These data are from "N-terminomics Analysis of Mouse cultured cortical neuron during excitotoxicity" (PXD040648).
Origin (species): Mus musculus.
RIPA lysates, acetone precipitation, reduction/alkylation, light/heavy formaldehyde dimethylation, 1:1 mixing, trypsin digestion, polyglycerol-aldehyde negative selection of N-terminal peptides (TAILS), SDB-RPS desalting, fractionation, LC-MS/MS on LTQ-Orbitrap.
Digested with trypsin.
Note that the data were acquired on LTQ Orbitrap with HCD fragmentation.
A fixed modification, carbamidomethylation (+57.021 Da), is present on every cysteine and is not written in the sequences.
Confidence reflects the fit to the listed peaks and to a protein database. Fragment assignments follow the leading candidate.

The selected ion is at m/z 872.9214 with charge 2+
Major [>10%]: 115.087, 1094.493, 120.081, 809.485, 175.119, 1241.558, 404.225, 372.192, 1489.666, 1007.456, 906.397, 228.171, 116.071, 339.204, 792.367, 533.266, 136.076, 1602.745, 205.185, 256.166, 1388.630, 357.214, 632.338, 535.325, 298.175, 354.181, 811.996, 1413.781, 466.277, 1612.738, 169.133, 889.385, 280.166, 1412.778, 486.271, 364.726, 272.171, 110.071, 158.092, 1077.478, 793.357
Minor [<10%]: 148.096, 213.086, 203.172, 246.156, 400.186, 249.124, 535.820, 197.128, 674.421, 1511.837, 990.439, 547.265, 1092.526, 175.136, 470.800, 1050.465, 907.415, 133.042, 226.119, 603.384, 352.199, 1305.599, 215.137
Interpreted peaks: {"a1": 115.087, "Imm-F": 120.081, "Imm-C(cam)": 133.042, "y1-NH3": 158.092, "y1": 175.119, "internal-IT-H2O": 197.128, "internal-IT": 215.137, "a2": 228.171, "y2": 246.156, "internal-TF": 249.124, "b2": 256.166, "b3-H2O": 339.204, "b3": 357.214, "y4": 404.225, "b4-H2O": 486.271, "y5": 533.266, "y6": 632.338, "y7": 792.367, "y14-NH3^2": 793.357, "y8-NH3": 889.385, "y8": 906.397, "y9-NH3": 990.439, "y9": 1007.456, "y10-NH3": 1077.478, "y10": 1094.493, "y11": 1241.558, "y12": 1388.630, "y13": 1489.666, "y14": 1602.745}
Interpretation: (+28.03)-NITFFSTNCVEGTAR
Confidence in the match: 0.90
Modified residues: dimethylation on the N-terminus | Formula: C75H117N21O25S | Monoisotopic mass: 1743.8250 Da | Precursor mass error: +1.8 ppm | Intensity explained: 63% | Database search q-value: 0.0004 | Protein match: Sodium/potassium-transporting ATPase subunit alpha-3 (Atp1a3, Q6PIC6) | Residues: 231-245 | Organism: Mus musculus